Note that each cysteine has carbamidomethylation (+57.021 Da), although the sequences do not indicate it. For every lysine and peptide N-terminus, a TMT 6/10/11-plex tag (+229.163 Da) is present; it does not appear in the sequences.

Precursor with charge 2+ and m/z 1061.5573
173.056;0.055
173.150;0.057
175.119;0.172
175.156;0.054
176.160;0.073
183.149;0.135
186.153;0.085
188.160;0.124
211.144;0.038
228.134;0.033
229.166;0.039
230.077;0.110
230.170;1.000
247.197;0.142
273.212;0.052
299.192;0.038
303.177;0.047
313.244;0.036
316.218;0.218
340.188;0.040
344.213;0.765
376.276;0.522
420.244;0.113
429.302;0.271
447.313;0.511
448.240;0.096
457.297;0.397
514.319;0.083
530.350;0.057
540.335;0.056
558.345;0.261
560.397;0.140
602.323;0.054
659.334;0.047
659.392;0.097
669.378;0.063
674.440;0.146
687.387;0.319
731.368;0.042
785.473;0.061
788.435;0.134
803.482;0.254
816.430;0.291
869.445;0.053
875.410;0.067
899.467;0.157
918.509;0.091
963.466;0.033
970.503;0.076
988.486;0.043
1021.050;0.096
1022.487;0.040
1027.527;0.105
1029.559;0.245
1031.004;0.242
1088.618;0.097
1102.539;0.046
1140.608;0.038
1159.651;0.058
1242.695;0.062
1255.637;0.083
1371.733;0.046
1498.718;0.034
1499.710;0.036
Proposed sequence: NLTEEM(ox)AGLDENIAK [confident, 99%]
Formula: C84[13C]8H154N20[15N]2O32S; Calculated monoisotopic mass: 2121.1029 Da; Error: -1.4 ppm; Explained intensity: 74%; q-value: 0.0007; Observed mass: 2121.100 Da; Stretches of unproven order: G8-L9
Marked peaks:
mz,ion
228.134,NI internal
230.170,intact tag
316.218,a1
344.213,b1
376.276,y1
429.302,a2
447.313,y2
457.297,b2
530.350,a3
540.335,b3-H2O
558.345,b3
560.397,y3
659.392,a4
669.378,b4-H2O
674.440,y4
687.387,b4
785.473,y5-H2O
788.435,a5
803.482,y5
816.430,b5
899.467,b6-CH4SO
918.509,y6
963.466,b6
970.503,b7-CH4SO
1027.527,b8-CH4SO
1029.559,precursor-CH4SO^2
1088.618,y8
1140.608,b9-CH4SO
1159.651,y9
1242.695,y10-CH4SO
1255.637,b10-CH4SO
1371.733,y11-CH4SO
1498.718,b12-CH4SO
1499.710,b12-CH4SO+i

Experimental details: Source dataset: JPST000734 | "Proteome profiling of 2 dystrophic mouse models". Species: Mus musculus. The sample: strain: C57BL/6 background; material: tibialis anterior muscle; health: mixed: healthy and Duchenne muscular dystrophy models; time: 16 weeks of age; multiplexed genotypes: wild type, mdx, mdx52 (3 mice each); fraction: IEF fraction 19. The digesting enzyme was trypsin. Acquisition details: instrument Q Exactive, fragmentation HCD.